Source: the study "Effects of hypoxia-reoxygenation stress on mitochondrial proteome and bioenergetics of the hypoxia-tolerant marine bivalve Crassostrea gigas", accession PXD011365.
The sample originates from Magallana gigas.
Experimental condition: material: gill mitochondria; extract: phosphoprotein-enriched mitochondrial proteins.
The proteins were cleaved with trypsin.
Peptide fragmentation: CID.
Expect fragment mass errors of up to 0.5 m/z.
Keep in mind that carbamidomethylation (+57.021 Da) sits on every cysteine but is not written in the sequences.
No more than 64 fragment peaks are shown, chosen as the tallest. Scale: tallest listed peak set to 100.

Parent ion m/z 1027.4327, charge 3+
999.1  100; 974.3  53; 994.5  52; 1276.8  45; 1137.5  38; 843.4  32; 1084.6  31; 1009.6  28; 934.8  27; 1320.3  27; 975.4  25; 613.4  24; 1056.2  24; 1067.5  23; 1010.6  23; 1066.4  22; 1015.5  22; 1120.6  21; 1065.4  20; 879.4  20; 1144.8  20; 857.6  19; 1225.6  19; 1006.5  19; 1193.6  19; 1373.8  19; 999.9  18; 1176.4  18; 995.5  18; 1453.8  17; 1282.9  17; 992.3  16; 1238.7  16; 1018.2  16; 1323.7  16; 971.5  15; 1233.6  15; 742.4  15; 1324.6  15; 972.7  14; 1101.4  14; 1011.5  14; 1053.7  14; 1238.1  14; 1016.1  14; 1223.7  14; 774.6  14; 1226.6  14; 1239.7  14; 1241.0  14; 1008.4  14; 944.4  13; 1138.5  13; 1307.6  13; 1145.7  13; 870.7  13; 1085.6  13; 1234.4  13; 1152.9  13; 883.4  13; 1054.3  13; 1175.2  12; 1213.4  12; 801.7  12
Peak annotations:
613.4	y4
742.4	y5
843.4	y6
974.3	y7
1137.5	y8
1323.7	y9
857.6	y12 2+
999.1	y14 2+
1056.2	y15 2+
1276.8	y19 2+
1320.3	y20 2+
1084.6	b10
879.4	b15 2+
1054.3	b17 2+
1373.8	b22 2+
1453.8	b23 2+
1067.5	b10-NH3
975.4	y7 iso1
1085.6	b10 iso1
1138.5	y8 iso1
1324.6	y9 iso1
Candidate: IDVNSPSQENPWFQDWYMTEYDCR
Confidence in the match: near certain, 99%
Runners-up: none
Chemical formula: C136H186N34O45S2 | Calculated mass: 3079.2753 Da | Intensity explained: 44% | Neutral mass: 3079.276 Da